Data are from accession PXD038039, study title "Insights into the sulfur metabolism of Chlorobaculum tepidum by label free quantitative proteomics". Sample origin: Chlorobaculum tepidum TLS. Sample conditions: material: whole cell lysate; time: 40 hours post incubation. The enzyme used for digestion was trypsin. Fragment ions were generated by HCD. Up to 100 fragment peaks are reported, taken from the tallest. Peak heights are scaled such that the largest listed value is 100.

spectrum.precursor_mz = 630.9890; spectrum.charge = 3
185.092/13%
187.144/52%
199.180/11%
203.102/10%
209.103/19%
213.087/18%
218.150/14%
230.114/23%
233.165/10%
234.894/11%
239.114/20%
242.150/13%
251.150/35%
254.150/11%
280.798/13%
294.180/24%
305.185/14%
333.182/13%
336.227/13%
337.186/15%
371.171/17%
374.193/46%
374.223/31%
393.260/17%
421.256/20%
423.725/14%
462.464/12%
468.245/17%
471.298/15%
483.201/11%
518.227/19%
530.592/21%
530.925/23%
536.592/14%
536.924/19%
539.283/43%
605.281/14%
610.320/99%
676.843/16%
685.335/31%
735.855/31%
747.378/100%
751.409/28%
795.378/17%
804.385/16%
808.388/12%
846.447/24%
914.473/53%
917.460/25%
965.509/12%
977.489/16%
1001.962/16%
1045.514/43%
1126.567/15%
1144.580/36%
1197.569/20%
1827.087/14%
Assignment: GILHTTAGYMVHAASSFK, 0.99
Intensity explained: 66%
Bond coverage: 12 of 17
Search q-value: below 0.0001
Source protein: Acetyl-coenzyme A synthetase (acsA, Q8KBY0)
Residues: 285-302
Organism: Chlorobaculum tepidum
Observed mass: 1889.945 Da
Fragment matches: 294.180 (y2), 468.245 (y4), 539.283 (y5), 610.320 (y6), 747.378 (y7), 374.193 (y7++), 846.447 (y8), 423.725 (y8++), 977.489 (y9), 1197.569 (y11), 685.335 (y13++), 735.855 (y14++), 804.385 (y15++), 536.592 (y15+++), 421.256 (b4), 751.409 (b8), 914.473 (b9), 1045.514 (b10), 1144.580 (b11), 676.843 (b13++), 795.378 (y15-H2O++), 1126.567 (b11-H2O), 393.260 (a4), 185.092 (internal TT-H2O), 203.102 (internal TT), 209.103 (internal HA), 230.114 (internal TAG), 239.114 (internal HT), 251.150 (internal LH), 536.924 (y15+++ iso1)